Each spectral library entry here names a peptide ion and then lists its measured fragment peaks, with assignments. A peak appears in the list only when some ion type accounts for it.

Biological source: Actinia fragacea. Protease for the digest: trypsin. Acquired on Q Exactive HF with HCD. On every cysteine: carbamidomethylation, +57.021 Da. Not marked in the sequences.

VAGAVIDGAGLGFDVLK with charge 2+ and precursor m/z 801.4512
m/z 120.08; relInt 14; label imm F
m/z 129.10; relInt 14; label y1-H2O
m/z 143.12; relInt 15; label a2
m/z 147.11; relInt 15; label y1
m/z 171.11; relInt 24; label b2
m/z 200.10; relInt 14; label int AGA
m/z 228.13; relInt 61; label b3
m/z 244.09; relInt 9; label int DGA
m/z 260.20; relInt 10; label y2
m/z 271.18; relInt 47; label a4
m/z 299.17; relInt 100; label b4
m/z 341.22; relInt 7; label int GAVI
m/z 359.27; relInt 7; label y3
m/z 370.25; relInt 24; label a5
m/z 398.24; relInt 27; label b5
m/z 474.29; relInt 13; label y4
m/z 678.38; relInt 21; label y6
m/z 791.46; relInt 6; label y7
m/z 848.49; relInt 26; label y8
m/z 919.53; relInt 9; label y9
m/z 976.55; relInt 47; label y10
m/z 1091.57; relInt 68; label y11
m/z 1204.66; relInt 71; label y12
m/z 1303.72; relInt 23; label y13
m/z 1431.78; relInt 7; label y15
Confidence in the match: firm